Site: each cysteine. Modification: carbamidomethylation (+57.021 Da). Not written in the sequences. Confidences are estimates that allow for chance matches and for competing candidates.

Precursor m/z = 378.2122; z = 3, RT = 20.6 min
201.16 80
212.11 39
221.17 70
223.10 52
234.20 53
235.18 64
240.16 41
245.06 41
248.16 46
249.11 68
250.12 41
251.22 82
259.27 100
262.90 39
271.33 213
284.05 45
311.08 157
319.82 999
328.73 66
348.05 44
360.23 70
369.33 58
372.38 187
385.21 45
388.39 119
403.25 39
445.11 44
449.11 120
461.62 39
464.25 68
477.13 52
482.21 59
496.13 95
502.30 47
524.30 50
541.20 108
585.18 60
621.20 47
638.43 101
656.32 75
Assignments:
541.20 → y4+
271.33 → y4++
638.43 → y5+ +P
319.82 → y5++
388.39 → y6++ +H
259.27 → y6+++
502.30 → y8++ +DL
245.06 → b2+ +ED
248.16 → b4++ +LH
372.38 → parent-H2O+++
Putative IDs:
  EDLHPPIRR	very strong
Molecular formula: C49H81N17O14 | Mass error: -0.1 ppm | Matched intensity: 51% | Bond coverage: 5 of 8 | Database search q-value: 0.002 | Organism: Bacillus subtilis

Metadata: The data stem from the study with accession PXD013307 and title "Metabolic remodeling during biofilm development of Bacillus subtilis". In terms of species, the sample is from Bacillus subtilis subsp. subtilis NCIB 3610 = ATCC 6051 = DSM 10. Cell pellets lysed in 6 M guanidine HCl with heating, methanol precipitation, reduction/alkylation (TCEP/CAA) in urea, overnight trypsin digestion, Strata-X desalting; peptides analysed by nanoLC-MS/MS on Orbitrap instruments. Recorded for this sample: strain: NCIB 3610; material: pellicle biofilm cells; time: 32 h. Proteins were cut into peptides with trypsin. Tandem mass spectra were obtained by HCD. Expect fragment mass errors of up to 0.5 m/z.